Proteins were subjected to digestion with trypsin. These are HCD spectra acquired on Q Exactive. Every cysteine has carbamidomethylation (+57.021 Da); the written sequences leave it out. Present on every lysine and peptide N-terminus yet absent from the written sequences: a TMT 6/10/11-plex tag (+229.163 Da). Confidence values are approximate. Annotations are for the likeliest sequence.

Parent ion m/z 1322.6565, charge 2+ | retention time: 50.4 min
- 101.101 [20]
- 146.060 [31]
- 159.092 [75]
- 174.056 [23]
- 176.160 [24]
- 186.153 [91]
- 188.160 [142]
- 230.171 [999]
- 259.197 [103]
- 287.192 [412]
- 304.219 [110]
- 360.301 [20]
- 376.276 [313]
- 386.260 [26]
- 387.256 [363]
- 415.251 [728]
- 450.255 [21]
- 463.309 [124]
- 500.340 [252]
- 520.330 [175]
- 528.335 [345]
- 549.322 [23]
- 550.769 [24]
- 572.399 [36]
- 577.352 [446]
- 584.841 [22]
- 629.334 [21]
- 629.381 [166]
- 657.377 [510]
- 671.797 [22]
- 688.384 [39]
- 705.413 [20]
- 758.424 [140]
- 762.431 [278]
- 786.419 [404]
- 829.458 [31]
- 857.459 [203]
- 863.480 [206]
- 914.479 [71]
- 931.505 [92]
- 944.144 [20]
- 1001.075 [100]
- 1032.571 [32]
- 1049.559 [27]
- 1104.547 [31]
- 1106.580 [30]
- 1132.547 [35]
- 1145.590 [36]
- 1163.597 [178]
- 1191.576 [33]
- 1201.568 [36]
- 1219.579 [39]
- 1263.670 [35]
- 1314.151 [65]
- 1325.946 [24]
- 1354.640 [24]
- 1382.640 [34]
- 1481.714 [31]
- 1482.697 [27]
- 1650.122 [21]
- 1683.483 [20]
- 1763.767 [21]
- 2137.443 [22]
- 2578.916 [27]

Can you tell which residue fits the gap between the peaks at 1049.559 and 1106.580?
Taking the difference yields 57.021, in agreement with glycine (G), residue mass 57.021.

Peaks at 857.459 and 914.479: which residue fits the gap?
A residue mass of 57.021, that of glycine (G), matches the observed gap of 57.020.

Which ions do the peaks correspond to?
{"159.092": "Imm-W", "230.171": "cleaved tag", "259.197": "a1+", "287.192": "b1+", "376.276": "y1+", "387.256": "a2+", "415.251": "b2+", "463.309": "y2+", "500.340": "a3+", "520.330": "y3+", "528.335": "b3+", "577.352": "y4+", "629.381": "a4+", "657.377": "b4+", "688.384": "y5-NH3+", "705.413": "y5+", "758.424": "a5+", "762.431": "y6+", "786.419": "b5+", "829.458": "a6+", "857.459": "b6+", "863.480": "y7+", "914.479": "b7+", "1049.559": "y8+", "1104.547": "a8+", "1106.580": "y9+", "1132.547": "b8+", "1145.590": "y10-H2O+", "1163.597": "y10+", "1201.568": "b9-H2O+", "1219.579": "b9+", "1314.151": "prec-NH3++", "1382.640": "b10+", "1481.714": "b11+"}

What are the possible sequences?
GQIEEAGW[Dioxidation]SYVGGWTGQGGSK, 0.90

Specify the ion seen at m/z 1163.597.
Identity of m/z 1163.597: y10+ - the last 10 residues (GGWTGQGGSK), charge 1+.

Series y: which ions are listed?
y1, y2, y3, y4, y5, y6, y7, y8, y9 and y10.

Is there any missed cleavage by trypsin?
Missed cleavages: none.

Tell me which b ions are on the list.
b1, b2, b3, b4, b5, b6, b7, b8, b9, b10 and b11.